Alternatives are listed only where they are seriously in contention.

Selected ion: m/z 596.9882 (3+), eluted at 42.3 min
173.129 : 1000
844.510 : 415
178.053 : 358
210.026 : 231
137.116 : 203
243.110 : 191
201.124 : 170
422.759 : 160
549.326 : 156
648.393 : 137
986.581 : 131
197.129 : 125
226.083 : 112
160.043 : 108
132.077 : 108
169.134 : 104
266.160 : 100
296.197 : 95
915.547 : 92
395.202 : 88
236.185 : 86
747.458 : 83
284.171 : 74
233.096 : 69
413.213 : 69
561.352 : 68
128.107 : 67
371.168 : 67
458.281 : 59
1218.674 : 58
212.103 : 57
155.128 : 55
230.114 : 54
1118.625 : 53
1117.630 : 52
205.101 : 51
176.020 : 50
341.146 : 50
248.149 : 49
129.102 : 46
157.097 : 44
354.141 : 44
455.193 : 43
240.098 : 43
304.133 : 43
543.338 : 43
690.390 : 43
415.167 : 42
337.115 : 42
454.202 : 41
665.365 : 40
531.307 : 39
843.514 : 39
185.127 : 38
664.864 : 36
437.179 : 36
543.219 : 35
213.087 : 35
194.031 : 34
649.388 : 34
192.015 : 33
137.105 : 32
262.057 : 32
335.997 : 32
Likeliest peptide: TVNQQTMAAPVVK[Label:13C(6)15N(2)]EEK[Label:13C(6)15N(2)]
P(correct): 0.99
PTMs: a heavy SILAC label on K13 and a heavy SILAC label on K16 | Elemental formula: C63[13C]12H129N17[15N]4O26S | Precursor error: +0.3 ppm | Intensity explained: 69% | From protein: Protein PRRC2C (PRRC2C, Q9Y520) | Measured neutral mass: 1787.943 Da
Peak identities:
173.129 : 1000 = a2
844.510 : 415 = y7
178.053 : 358 = ?
210.026 : 231 = ?
137.116 : 203 = y1-H2O
243.110 : 191 = int. NQ
201.124 : 170 = b2
422.759 : 160 = y7²⁺
549.326 : 156 = y4
648.393 : 137 = y5
986.581 : 131 = y9
197.129 : 125 = int. PV
226.083 : 112 = ?
160.043 : 108 = ?
132.077 : 108 = ?
169.134 : 104 = int. PV-CO
266.160 : 100 = y2-H2O
296.197 : 95 = int. PVV
915.547 : 92 = y8
395.202 : 88 = y3-H2O
236.185 : 86 = int. VK[Label:13C(6)15N(2)]
747.458 : 83 = y6
284.171 : 74 = y2
233.096 : 69 = int. TM
413.213 : 69 = y3
561.352 : 68 = int. PVVK[Label:13C(6)15N(2)]E
128.107 : 67 = ?
371.168 : 67 = int. NQQ
458.281 : 59 = y8²⁺
1218.674 : 58 = y11
212.103 : 57 = int. QT-H2O
155.128 : 55 = y1
230.114 : 54 = int. QT
1118.625 : 53 = y10 M+1
1117.630 : 52 = y10
205.101 : 51 = int. TM-CO
176.020 : 50 = ?
341.146 : 50 = ?
248.149 : 49 = ?
129.102 : 46 = ?
157.097 : 44 = ?
354.141 : 44 = ?
455.193 : 43 = ?
240.098 : 43 = ?
304.133 : 43 = int. TMA
543.338 : 43 = ?
690.390 : 43 = int. PVVK[Label:13C(6)15N(2)]EE
415.167 : 42 = ?
337.115 : 42 = ?
454.202 : 41 = ?
665.365 : 40 = y12-NH3²⁺
531.307 : 39 = y4-H2O
843.514 : 39 = ?
185.127 : 38 = ?
664.864 : 36 = y12-H2O²⁺
437.179 : 36 = ?
543.219 : 35 = ?
213.087 : 35 = ?
194.031 : 34 = ?
649.388 : 34 = ?
192.015 : 33 = ?
137.105 : 32 = ?
262.057 : 32 = ?
335.997 : 32 = ?

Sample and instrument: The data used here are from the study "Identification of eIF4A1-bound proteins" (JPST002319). This sample is of Homo sapiens origin. Experimental condition: strain: HEK293; material: cells; extract: streptavidin pulldown; silac mix: light naive cells vs heavy SBP-tagged eIF4A1-expressing cells. Enzyme used for proteolysis: trypsin. MS/MS acquired on Q Exactive.